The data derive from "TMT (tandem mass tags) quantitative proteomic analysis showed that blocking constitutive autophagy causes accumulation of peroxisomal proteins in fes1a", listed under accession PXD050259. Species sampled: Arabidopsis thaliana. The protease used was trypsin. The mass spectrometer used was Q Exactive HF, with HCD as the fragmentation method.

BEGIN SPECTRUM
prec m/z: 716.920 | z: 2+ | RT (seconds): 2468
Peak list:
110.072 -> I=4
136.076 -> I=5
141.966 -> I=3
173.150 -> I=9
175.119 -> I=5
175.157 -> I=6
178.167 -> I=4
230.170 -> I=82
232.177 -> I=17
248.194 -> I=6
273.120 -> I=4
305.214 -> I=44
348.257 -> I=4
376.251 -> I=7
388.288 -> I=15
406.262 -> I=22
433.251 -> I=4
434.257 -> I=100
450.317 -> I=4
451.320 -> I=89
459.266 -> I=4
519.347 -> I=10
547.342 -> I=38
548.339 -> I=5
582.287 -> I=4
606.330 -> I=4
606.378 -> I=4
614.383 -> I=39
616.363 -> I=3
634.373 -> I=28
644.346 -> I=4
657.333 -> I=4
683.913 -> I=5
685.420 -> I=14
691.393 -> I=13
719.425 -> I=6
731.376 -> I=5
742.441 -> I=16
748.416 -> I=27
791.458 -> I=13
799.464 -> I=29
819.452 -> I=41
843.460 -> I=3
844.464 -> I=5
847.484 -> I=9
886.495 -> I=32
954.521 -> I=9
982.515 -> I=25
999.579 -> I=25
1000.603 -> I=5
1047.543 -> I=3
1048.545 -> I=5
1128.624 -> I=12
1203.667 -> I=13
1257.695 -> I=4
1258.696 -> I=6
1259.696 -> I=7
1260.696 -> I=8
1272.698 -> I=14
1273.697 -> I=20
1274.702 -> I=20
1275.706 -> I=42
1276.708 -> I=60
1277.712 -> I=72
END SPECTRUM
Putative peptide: [+304.2071]-ELSGGAYK[+304.2071]
Confidence: high
Bonds covered: 7 of 7; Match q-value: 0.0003; Neutral mass: 1431.825 Da
Assignments:
| m/z | ion |
|---|---|
| 136.076 | imm Y |
| 273.120 | int. SGGA |
| 305.214 | cleaved tag |
| 406.262 | a(1) |
| 434.257 | b(1) |
| 451.320 | y(1) |
| 519.347 | a(2) |
| 547.342 | b(2) |
| 606.378 | a(3) |
| 614.383 | y(2) |
| 616.363 | b(3)-H2O |
| 634.373 | b(3) |
| 685.420 | y(3) |
| 691.393 | b(4) |
| 742.441 | y(4) |
| 748.416 | b(5) |
| 791.458 | a(6) |
| 799.464 | y(5) |
| 819.452 | b(6) |
| 886.495 | y(6) |
| 954.521 | a(7) |
| 982.515 | b(7) |
| 999.579 | y(7) |